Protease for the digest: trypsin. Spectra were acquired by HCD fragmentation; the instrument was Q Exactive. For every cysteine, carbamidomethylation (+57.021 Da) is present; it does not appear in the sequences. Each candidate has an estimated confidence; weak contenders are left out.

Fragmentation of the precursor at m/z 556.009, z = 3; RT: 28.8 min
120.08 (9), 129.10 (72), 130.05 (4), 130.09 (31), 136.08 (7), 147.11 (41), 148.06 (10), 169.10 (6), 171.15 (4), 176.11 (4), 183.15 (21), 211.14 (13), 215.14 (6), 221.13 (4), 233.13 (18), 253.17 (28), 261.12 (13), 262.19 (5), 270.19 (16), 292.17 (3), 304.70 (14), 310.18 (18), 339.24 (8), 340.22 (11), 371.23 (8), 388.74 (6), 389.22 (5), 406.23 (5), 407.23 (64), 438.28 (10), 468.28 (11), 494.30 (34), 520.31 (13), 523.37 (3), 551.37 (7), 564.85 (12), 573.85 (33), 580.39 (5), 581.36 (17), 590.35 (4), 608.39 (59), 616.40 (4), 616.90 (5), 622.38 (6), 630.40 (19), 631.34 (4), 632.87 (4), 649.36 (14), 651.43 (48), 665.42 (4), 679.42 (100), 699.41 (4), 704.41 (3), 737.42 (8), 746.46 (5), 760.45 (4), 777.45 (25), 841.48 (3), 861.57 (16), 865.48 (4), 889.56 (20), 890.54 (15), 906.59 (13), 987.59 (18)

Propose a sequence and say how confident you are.
LRPALGAPLKEIPYK - 99%

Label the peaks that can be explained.
y1-H2O (129.10), y1-NH3 (130.09), immonium Y (136.08), y1 (147.11), int PA (169.10), int PL-CO (183.15), int PL (211.14), int PY-CO (233.13), b2-NH3 (253.17), int PY (261.12), b2 (270.19), y2-H2O (292.17), b6²⁺ (304.70), y2 (310.18), int PLK (339.24), b7²⁺ (340.22), int LKE (371.23), b8²⁺ (388.74), y3-H2O (389.22), y3 (407.23), b4 (438.28), int PLKE (468.28), y8²⁺ (494.30), y4 (520.31), a5 (523.37), b5 (551.37), b11-H2O²⁺ (564.85), b11²⁺ (573.85), a6 (580.39), int PLKEI (581.36), b6 (608.39), b12²⁺ (630.40), y5-H2O (631.34), y5 (649.36), a7 (651.43), b7 (679.42), b14²⁺ (760.45), y6 (777.45), a9 (861.57), b9 (889.56), y7 (890.54), y8 (987.59)

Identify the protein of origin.
Biotin and thiamin synthesis associated (Cthe_0654, A3DD60, Acetivibrio thermocellus), residues 268 to 282.